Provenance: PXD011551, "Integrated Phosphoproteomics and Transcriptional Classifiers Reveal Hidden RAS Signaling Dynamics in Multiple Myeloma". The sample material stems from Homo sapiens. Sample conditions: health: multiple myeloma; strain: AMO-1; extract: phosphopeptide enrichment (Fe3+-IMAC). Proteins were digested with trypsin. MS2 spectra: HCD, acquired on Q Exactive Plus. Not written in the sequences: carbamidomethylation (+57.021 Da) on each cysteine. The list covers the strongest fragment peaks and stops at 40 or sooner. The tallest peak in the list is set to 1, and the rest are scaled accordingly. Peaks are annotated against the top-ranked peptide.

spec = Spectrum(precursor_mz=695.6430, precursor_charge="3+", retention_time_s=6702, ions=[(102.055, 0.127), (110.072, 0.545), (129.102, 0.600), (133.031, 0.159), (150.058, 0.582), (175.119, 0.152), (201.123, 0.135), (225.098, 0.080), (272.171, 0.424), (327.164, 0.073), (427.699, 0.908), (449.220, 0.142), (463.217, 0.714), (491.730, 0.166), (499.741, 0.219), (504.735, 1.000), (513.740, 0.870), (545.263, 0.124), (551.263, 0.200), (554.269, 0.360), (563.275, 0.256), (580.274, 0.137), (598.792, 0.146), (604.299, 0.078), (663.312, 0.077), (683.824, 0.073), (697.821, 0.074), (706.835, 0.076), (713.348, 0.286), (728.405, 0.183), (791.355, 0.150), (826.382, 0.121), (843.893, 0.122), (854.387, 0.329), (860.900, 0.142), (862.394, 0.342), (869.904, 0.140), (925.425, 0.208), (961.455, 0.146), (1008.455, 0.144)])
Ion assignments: 150.058 [y1 +M]; 854.387 [b8]; 427.699 [b8^2+]; 925.425 [b9 +A]; 463.217 [b9^2+]; 513.740 [b10^2+ +T]; 563.275 [b11^2+ +V]; 598.792 [b12^2+ +A]; 791.355 [y7-H3PO4]; 862.394 [y8-H3PO4]; 1008.455 [b10-H2O]; 504.735 [b10-H2O^2+]; 554.269 [b11-H2O^2+]; 697.821 [b14-H3PO4^2+]; 869.904 [b17-H3PO4^2+]; 201.123 [internal TV]; 102.055 [immonium E]; 110.072 [immonium H]
Putative peptide: HYRGPAGDATVAS(+79.97)EKESVM
Probability: 55%
Runners-up: HYRGPAGDATVASEKES(+79.97)VM, probability 45%
Protein: Neutral amino acid transporter B(0) (SLC1A5, Q15758)
Location: 523-541
Observed mass: 2083.907 Da